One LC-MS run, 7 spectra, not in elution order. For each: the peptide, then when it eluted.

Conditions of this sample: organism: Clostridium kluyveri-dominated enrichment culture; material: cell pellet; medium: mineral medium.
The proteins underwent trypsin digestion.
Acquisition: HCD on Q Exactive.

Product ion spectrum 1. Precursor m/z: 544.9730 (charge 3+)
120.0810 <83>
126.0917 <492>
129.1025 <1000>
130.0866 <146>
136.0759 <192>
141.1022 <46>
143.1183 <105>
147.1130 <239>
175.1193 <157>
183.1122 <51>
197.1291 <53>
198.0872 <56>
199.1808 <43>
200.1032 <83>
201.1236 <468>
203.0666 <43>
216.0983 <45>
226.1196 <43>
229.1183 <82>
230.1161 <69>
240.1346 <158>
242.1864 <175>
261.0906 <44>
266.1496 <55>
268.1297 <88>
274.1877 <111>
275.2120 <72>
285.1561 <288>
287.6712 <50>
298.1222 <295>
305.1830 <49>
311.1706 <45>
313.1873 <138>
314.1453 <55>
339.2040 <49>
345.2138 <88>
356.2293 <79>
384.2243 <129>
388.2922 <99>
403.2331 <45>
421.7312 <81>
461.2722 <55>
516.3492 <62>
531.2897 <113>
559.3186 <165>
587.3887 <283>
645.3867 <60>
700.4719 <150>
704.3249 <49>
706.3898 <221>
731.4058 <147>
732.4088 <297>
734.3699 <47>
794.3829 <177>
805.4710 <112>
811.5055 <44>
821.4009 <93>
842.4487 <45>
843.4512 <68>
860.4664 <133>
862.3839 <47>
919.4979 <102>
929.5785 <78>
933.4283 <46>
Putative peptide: LKSDMETQIAQLKK
Probability: 0.99
Peak identities:
120.0810 <83> <n/a>
126.0917 <492> <n/a>
129.1025 <1000> <y1-H2O>
130.0866 <146> <y1-NH3>
136.0759 <192> <n/a>
141.1022 <46> <n/a>
143.1183 <105> <n/a>
147.1130 <239> <y1>
175.1193 <157> <n/a>
183.1122 <51> <n/a>
197.1291 <53> <n/a>
198.0872 <56> <n/a>
199.1808 <43> <n/a>
200.1032 <83> <n/a>
201.1236 <468> <n/a>
203.0666 <43> <n/a>
216.0983 <45> <n/a>
226.1196 <43> <n/a>
229.1183 <82> <n/a>
230.1161 <69> <n/a>
240.1346 <158> <n/a>
242.1864 <175> <b2>
261.0906 <44> <n/a>
266.1496 <55> <n/a>
268.1297 <88> <n/a>
274.1877 <111> <n/a>
275.2120 <72> <n/a>
285.1561 <288> <n/a>
287.6712 <50> <n/a>
298.1222 <295> <n/a>
305.1830 <49> <n/a>
311.1706 <45> <n/a>
313.1873 <138> <n/a>
314.1453 <55> <n/a>
339.2040 <49> <n/a>
345.2138 <88> <n/a>
356.2293 <79> <n/a>
384.2243 <129> <n/a>
388.2922 <99> <y3>
403.2331 <45> <n/a>
421.7312 <81> <n/a>
461.2722 <55> <n/a>
516.3492 <62> <y4>
531.2897 <113> <n/a>
559.3186 <165> <n/a>
587.3887 <283> <y5>
645.3867 <60> <n/a>
700.4719 <150> <y6>
704.3249 <49> <b6>
706.3898 <221> <n/a>
731.4058 <147> <n/a>
732.4088 <297> <n/a>
734.3699 <47> <n/a>
794.3829 <177> <n/a>
805.4710 <112> <n/a>
811.5055 <44> <y7-NH3>
821.4009 <93> <n/a>
842.4487 <45> <n/a>
843.4512 <68> <n/a>
860.4664 <133> <n/a>
862.3839 <47> <n/a>
919.4979 <102> <n/a>
929.5785 <78> <y8>
933.4283 <46> <b8>
Eluted at 45.2 min

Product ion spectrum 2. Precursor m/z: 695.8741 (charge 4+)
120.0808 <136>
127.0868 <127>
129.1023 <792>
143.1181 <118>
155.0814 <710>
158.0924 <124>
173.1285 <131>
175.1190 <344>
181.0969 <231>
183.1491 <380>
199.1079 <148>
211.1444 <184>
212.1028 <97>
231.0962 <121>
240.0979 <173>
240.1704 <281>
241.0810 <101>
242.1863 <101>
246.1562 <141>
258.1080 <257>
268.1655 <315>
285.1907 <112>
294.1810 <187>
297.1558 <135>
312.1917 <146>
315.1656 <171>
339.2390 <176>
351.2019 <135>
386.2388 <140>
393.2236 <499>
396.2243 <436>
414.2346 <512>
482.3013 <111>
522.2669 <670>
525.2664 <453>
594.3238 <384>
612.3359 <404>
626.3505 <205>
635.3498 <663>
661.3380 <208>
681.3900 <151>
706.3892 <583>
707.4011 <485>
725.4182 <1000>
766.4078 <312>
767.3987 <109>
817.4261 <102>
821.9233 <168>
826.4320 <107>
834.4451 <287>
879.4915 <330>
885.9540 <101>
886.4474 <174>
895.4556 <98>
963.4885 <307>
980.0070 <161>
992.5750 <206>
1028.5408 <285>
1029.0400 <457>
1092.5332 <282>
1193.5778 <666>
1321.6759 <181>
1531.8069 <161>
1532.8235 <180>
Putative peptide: KADVPTIPGIQEPIKTEEQALEFAR
Probability: 0.99
Peak identities:
120.0808 <136> <immonium F>
127.0868 <127> <int. PG-CO>
129.1023 <792> <n/a>
143.1181 <118> <n/a>
155.0814 <710> <int. PG>
158.0924 <124> <y1-NH3>
173.1285 <131> <n/a>
175.1190 <344> <y1>
181.0969 <231> <n/a>
183.1491 <380> <int. IP-CO>
199.1079 <148> <b4-NH3²⁺>
211.1444 <184> <int. IP>
212.1028 <97> <n/a>
231.0962 <121> <int. TE>
240.0979 <173> <int. QE-H2O>
240.1704 <281> <n/a>
241.0810 <101> <n/a>
242.1863 <101> <int. IK>
246.1562 <141> <y2>
258.1080 <257> <int. QE>
268.1655 <315> <int. IPG>
285.1907 <112> <n/a>
294.1810 <187> <int. PTI-H2O>
297.1558 <135> <b3-H2O>
312.1917 <146> <int. PTI>
315.1656 <171> <b3>
339.2390 <176> <int. PIK>
351.2019 <135> <n/a>
386.2388 <140> <a4>
393.2236 <499> <y3>
396.2243 <436> <b4-H2O>
414.2346 <512> <b4>
482.3013 <111> <n/a>
522.2669 <670> <y4>
525.2664 <453> <int. PGIQE>
594.3238 <384> <b6-H2O>
612.3359 <404> <b6>
626.3505 <205> <n/a>
635.3498 <663> <y5>
661.3380 <208> <y11²⁺>
681.3900 <151> <n/a>
706.3892 <583> <y6>
707.4011 <485> <b7-H2O>
725.4182 <1000> <b7>
766.4078 <312> <y13²⁺>
767.3987 <109> <n/a>
817.4261 <102> <y7-NH3>
821.9233 <168> <y14-H2O²⁺>
826.4320 <107> <n/a>
834.4451 <287> <y7>
879.4915 <330> <b9>
885.9540 <101> <y15-H2O²⁺>
886.4474 <174> <y15-NH3²⁺>
895.4556 <98> <n/a>
963.4885 <307> <y8>
980.0070 <161> <y17²⁺>
992.5750 <206> <b10>
1028.5408 <285> <y18²⁺>
1029.0400 <457> <b19-H2O²⁺>
1092.5332 <282> <y9>
1193.5778 <666> <y10>
1321.6759 <181> <y11>
1531.8069 <161> <y13>
1532.8235 <180> <y13 13C>
Eluted at 103.9 min

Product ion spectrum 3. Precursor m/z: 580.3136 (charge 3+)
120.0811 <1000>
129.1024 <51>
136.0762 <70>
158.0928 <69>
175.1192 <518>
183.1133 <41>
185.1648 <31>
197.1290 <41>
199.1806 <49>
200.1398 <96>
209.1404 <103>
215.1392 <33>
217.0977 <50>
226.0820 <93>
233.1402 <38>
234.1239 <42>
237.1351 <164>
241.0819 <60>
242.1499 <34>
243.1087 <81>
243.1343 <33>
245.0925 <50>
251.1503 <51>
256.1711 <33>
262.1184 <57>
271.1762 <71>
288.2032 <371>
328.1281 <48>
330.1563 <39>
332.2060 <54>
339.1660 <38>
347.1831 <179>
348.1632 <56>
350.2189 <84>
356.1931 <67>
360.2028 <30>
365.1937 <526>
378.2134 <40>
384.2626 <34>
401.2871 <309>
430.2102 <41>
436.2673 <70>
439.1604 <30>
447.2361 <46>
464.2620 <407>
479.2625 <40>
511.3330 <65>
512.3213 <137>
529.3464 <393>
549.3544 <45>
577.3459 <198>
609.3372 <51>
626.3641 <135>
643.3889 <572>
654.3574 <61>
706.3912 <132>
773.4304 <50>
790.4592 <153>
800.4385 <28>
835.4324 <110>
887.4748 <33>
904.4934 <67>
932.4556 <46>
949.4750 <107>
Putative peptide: NLHVLEENFNQLIR
Probability: 0.99
Peak identities:
120.0811 <1000> <immonium F>
129.1024 <51> <n/a>
136.0762 <70> <n/a>
158.0928 <69> <y1-NH3>
175.1192 <518> <y1>
183.1133 <41> <n/a>
185.1648 <31> <n/a>
197.1290 <41> <n/a>
199.1806 <49> <n/a>
200.1398 <96> <a2>
209.1404 <103> <int. HV-CO>
215.1392 <33> <int. LE-CO>
217.0977 <50> <n/a>
226.0820 <93> <n/a>
233.1402 <38> <n/a>
234.1239 <42> <int. NF-CO>
237.1351 <164> <int. HV>
241.0819 <60> <n/a>
242.1499 <34> <int. QL>
243.1087 <81> <int. NQ>
243.1343 <33> <int. LE>
245.0925 <50> <n/a>
251.1503 <51> <int. LH>
256.1711 <33> <n/a>
262.1184 <57> <int. NF>
271.1762 <71> <y2-NH3>
288.2032 <371> <y2>
328.1281 <48> <n/a>
330.1563 <39> <n/a>
332.2060 <54> <n/a>
339.1660 <38> <n/a>
347.1831 <179> <b3-H2O>
348.1632 <56> <b3-NH3>
350.2189 <84> <int. LHV>
356.1931 <67> <int. NQL>
360.2028 <30> <n/a>
365.1937 <526> <b3>
378.2134 <40> <n/a>
384.2626 <34> <y3-NH3>
401.2871 <309> <y3>
430.2102 <41> <n/a>
436.2673 <70> <a4>
439.1604 <30> <n/a>
447.2361 <46> <b4-NH3>
464.2620 <407> <b4>
479.2625 <40> <int. HVLE>
511.3330 <65> <y4-H2O>
512.3213 <137> <y4-NH3>
529.3464 <393> <y4>
549.3544 <45> <a5>
577.3459 <198> <b5>
609.3372 <51> <n/a>
626.3641 <135> <y5-NH3>
643.3889 <572> <y5>
654.3574 <61> <n/a>
706.3912 <132> <b6>
773.4304 <50> <y6-NH3>
790.4592 <153> <y6>
800.4385 <28> <n/a>
835.4324 <110> <b7>
887.4748 <33> <y7-NH3>
904.4934 <67> <y7>
932.4556 <46> <b8-NH3>
949.4750 <107> <b8>
Eluted at 100.3 min

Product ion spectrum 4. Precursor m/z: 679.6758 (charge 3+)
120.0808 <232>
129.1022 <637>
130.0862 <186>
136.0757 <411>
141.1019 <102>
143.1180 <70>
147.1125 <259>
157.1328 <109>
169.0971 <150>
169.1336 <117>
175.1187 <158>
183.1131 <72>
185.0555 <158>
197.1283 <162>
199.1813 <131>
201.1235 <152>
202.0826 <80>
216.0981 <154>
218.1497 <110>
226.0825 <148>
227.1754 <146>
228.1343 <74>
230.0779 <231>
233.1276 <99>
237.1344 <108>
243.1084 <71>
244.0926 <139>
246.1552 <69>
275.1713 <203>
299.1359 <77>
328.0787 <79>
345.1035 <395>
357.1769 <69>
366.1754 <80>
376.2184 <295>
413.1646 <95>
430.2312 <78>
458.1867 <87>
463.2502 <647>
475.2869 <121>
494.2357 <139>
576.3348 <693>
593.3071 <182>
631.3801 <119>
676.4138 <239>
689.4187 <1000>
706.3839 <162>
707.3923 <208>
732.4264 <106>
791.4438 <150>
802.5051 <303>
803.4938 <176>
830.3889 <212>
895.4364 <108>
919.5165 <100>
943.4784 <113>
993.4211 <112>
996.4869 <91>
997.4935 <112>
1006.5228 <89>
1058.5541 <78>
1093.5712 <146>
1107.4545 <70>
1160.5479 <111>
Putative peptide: DNDLKYDENQIIISTGAK
Probability: 0.99
Peak identities:
120.0808 <232> <n/a>
129.1022 <637> <y1-H2O>
130.0862 <186> <y1-NH3>
136.0757 <411> <immonium Y>
141.1019 <102> <n/a>
143.1180 <70> <n/a>
147.1125 <259> <y1>
157.1328 <109> <n/a>
169.0971 <150> <n/a>
169.1336 <117> <n/a>
175.1187 <158> <n/a>
183.1131 <72> <n/a>
185.0555 <158> <n/a>
197.1283 <162> <n/a>
199.1813 <131> <int. II-CO>
201.1235 <152> <y2-NH3>
202.0826 <80> <a2>
216.0981 <154> <int. EN-CO>
218.1497 <110> <y2>
226.0825 <148> <int. EN-H2O>
227.1754 <146> <int. II>
228.1343 <74> <n/a>
230.0779 <231> <b2>
233.1276 <99> <n/a>
237.1344 <108> <n/a>
243.1084 <71> <int. NQ>
244.0926 <139> <int. EN>
246.1552 <69> <n/a>
275.1713 <203> <y3>
299.1359 <77> <n/a>
328.0787 <79> <b3-NH3>
345.1035 <395> <b3>
357.1769 <69> <n/a>
366.1754 <80> <b6-H2O²⁺>
376.2184 <295> <y4>
413.1646 <95> <n/a>
430.2312 <78> <n/a>
458.1867 <87> <b4>
463.2502 <647> <y5>
475.2869 <121> <n/a>
494.2357 <139> <n/a>
576.3348 <693> <y6>
593.3071 <182> <n/a>
631.3801 <119> <n/a>
676.4138 <239> <n/a>
689.4187 <1000> <y7>
706.3839 <162> <n/a>
707.3923 <208> <n/a>
732.4264 <106> <n/a>
791.4438 <150> <n/a>
802.5051 <303> <y8>
803.4938 <176> <n/a>
830.3889 <212> <n/a>
895.4364 <108> <n/a>
919.5165 <100> <n/a>
943.4784 <113> <n/a>
993.4211 <112> <b8>
996.4869 <91> <n/a>
997.4935 <112> <n/a>
1006.5228 <89> <n/a>
1058.5541 <78> <n/a>
1093.5712 <146> <n/a>
1107.4545 <70> <b9>
1160.5479 <111> <n/a>
Eluted at 78.1 min

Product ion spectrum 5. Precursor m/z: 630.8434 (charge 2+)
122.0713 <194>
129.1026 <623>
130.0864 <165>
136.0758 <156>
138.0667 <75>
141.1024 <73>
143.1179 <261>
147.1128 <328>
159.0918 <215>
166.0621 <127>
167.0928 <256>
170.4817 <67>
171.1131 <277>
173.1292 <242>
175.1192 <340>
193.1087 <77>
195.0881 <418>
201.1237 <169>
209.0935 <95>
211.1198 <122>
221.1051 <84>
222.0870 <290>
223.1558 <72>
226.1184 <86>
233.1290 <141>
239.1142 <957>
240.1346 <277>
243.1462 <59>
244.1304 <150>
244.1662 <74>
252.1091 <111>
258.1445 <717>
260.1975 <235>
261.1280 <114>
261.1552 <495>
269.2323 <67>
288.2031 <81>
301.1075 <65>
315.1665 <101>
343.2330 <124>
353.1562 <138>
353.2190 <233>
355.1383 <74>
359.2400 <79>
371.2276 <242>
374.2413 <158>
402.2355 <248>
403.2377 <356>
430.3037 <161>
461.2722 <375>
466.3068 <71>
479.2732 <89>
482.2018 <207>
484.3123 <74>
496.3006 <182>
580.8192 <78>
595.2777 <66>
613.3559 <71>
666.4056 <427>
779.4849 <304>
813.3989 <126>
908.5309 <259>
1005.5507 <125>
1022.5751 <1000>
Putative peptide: THNEIGIHAIR
Probability: 0.99
Peak identities:
122.0713 <194> <n/a>
129.1026 <623> <n/a>
130.0864 <165> <n/a>
136.0758 <156> <n/a>
138.0667 <75> <n/a>
141.1024 <73> <n/a>
143.1179 <261> <n/a>
147.1128 <328> <n/a>
159.0918 <215> <n/a>
166.0621 <127> <n/a>
167.0928 <256> <n/a>
170.4817 <67> <n/a>
171.1131 <277> <n/a>
173.1292 <242> <n/a>
175.1192 <340> <y1>
193.1087 <77> <n/a>
195.0881 <418> <n/a>
201.1237 <169> <n/a>
209.0935 <95> <n/a>
211.1198 <122> <a2>
221.1051 <84> <b2-H2O>
222.0870 <290> <n/a>
223.1558 <72> <n/a>
226.1184 <86> <n/a>
233.1290 <141> <n/a>
239.1142 <957> <b2>
240.1346 <277> <n/a>
243.1462 <59> <n/a>
244.1304 <150> <n/a>
244.1662 <74> <n/a>
252.1091 <111> <n/a>
258.1445 <717> <n/a>
260.1975 <235> <n/a>
261.1280 <114> <n/a>
261.1552 <495> <n/a>
269.2323 <67> <n/a>
288.2031 <81> <y2>
301.1075 <65> <n/a>
315.1665 <101> <n/a>
343.2330 <124> <n/a>
353.1562 <138> <b3>
353.2190 <233> <n/a>
355.1383 <74> <n/a>
359.2400 <79> <y3>
371.2276 <242> <n/a>
374.2413 <158> <n/a>
402.2355 <248> <n/a>
403.2377 <356> <n/a>
430.3037 <161> <n/a>
461.2722 <375> <n/a>
466.3068 <71> <n/a>
479.2732 <89> <y4-NH3>
482.2018 <207> <b4>
484.3123 <74> <n/a>
496.3006 <182> <y4>
580.8192 <78> <n/a>
595.2777 <66> <b5>
613.3559 <71> <n/a>
666.4056 <427> <y6>
779.4849 <304> <y7>
813.3989 <126> <n/a>
908.5309 <259> <y8>
1005.5507 <125> <y9-NH3>
1022.5751 <1000> <y9>
Eluted at 22.7 min

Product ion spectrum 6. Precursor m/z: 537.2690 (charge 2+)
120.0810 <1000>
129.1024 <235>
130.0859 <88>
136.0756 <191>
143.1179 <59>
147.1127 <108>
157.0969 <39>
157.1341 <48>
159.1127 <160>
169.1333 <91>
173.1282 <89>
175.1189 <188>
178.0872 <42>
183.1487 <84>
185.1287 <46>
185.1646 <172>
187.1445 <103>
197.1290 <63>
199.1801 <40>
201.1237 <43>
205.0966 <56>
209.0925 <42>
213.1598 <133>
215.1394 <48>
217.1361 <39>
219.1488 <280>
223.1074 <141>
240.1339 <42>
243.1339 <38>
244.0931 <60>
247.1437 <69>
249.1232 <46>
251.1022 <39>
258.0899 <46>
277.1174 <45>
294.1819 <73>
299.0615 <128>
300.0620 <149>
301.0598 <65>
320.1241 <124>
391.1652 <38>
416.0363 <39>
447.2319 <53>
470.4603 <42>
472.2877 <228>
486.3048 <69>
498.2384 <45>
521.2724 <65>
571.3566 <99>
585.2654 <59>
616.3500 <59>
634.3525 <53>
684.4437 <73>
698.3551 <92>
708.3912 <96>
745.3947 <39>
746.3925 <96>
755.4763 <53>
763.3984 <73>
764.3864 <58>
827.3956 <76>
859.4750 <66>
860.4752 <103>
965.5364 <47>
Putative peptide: VFELSGM(+15.99)FK
Probability: 0.99
Peak identities:
120.0810 <1000> <immonium F>
129.1024 <235> <y1-H2O>
130.0859 <88> <y1-NH3>
136.0756 <191> <n/a>
143.1179 <59> <n/a>
147.1127 <108> <y1>
157.0969 <39> <n/a>
157.1341 <48> <n/a>
159.1127 <160> <n/a>
169.1333 <91> <n/a>
173.1282 <89> <n/a>
175.1189 <188> <n/a>
178.0872 <42> <n/a>
183.1487 <84> <n/a>
185.1287 <46> <n/a>
185.1646 <172> <n/a>
187.1445 <103> <n/a>
197.1290 <63> <n/a>
199.1801 <40> <n/a>
201.1237 <43> <n/a>
205.0966 <56> <n/a>
209.0925 <42> <n/a>
213.1598 <133> <n/a>
215.1394 <48> <n/a>
217.1361 <39> <n/a>
219.1488 <280> <a2>
223.1074 <141> <n/a>
240.1339 <42> <n/a>
243.1339 <38> <n/a>
244.0931 <60> <n/a>
247.1437 <69> <b2>
249.1232 <46> <n/a>
251.1022 <39> <n/a>
258.0899 <46> <n/a>
277.1174 <45> <n/a>
294.1819 <73> <y2>
299.0615 <128> <n/a>
300.0620 <149> <n/a>
301.0598 <65> <n/a>
320.1241 <124> <n/a>
391.1652 <38> <n/a>
416.0363 <39> <n/a>
447.2319 <53> <n/a>
470.4603 <42> <n/a>
472.2877 <228> <n/a>
486.3048 <69> <n/a>
498.2384 <45> <y4>
521.2724 <65> <y5-CH4SO>
571.3566 <99> <n/a>
585.2654 <59> <y5>
616.3500 <59> <n/a>
634.3525 <53> <y6-CH4SO>
684.4437 <73> <n/a>
698.3551 <92> <y6>
708.3912 <96> <n/a>
745.3947 <39> <n/a>
746.3925 <96> <n/a>
755.4763 <53> <n/a>
763.3984 <73> <y7-CH4SO>
764.3864 <58> <n/a>
827.3956 <76> <y7>
859.4750 <66> <n/a>
860.4752 <103> <n/a>
965.5364 <47> <n/a>
Eluted at 70.5 min

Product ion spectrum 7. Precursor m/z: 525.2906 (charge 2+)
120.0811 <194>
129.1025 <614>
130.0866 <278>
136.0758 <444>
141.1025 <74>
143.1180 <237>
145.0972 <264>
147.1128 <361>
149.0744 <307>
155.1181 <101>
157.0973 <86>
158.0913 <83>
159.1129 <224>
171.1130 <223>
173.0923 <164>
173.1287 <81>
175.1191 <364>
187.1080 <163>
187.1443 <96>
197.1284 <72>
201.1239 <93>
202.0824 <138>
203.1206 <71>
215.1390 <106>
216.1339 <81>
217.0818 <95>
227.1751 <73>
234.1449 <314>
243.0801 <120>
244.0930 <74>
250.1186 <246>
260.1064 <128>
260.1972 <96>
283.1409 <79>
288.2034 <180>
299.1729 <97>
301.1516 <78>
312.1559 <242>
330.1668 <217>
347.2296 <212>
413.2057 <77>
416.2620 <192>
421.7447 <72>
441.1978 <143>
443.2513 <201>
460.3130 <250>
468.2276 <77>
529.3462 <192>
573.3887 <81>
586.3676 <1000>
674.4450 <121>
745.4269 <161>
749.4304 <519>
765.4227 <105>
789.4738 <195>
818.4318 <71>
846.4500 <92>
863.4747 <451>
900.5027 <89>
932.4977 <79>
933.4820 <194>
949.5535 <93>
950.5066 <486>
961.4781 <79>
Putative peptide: VSNYGLQLR
Probability: 0.99
Peak identities:
120.0811 <194> <n/a>
129.1025 <614> <n/a>
130.0866 <278> <n/a>
136.0758 <444> <immonium Y>
141.1025 <74> <n/a>
143.1180 <237> <n/a>
145.0972 <264> <n/a>
147.1128 <361> <n/a>
149.0744 <307> <n/a>
155.1181 <101> <n/a>
157.0973 <86> <n/a>
158.0913 <83> <y1-NH3>
159.1129 <224> <a2>
171.1130 <223> <n/a>
173.0923 <164> <n/a>
173.1287 <81> <n/a>
175.1191 <364> <y1>
187.1080 <163> <b2>
187.1443 <96> <n/a>
197.1284 <72> <n/a>
201.1239 <93> <n/a>
202.0824 <138> <n/a>
203.1206 <71> <n/a>
215.1390 <106> <n/a>
216.1339 <81> <n/a>
217.0818 <95> <n/a>
227.1751 <73> <n/a>
234.1449 <314> <n/a>
243.0801 <120> <n/a>
244.0930 <74> <n/a>
250.1186 <246> <n/a>
260.1064 <128> <n/a>
260.1972 <96> <n/a>
283.1409 <79> <b3-H2O>
288.2034 <180> <y2>
299.1729 <97> <int. GLQ>
301.1516 <78> <b3>
312.1559 <242> <n/a>
330.1668 <217> <n/a>
347.2296 <212> <n/a>
413.2057 <77> <n/a>
416.2620 <192> <y3>
421.7447 <72> <n/a>
441.1978 <143> <n/a>
443.2513 <201> <n/a>
460.3130 <250> <n/a>
468.2276 <77> <n/a>
529.3462 <192> <y4>
573.3887 <81> <n/a>
586.3676 <1000> <y5>
674.4450 <121> <n/a>
745.4269 <161> <n/a>
749.4304 <519> <y6>
765.4227 <105> <n/a>
789.4738 <195> <n/a>
818.4318 <71> <n/a>
846.4500 <92> <y7-NH3>
863.4747 <451> <y7>
900.5027 <89> <n/a>
932.4977 <79> <y8-H2O>
933.4820 <194> <y8-NH3>
949.5535 <93> <n/a>
950.5066 <486> <y8>
961.4781 <79> <n/a>
Eluted at 49.2 min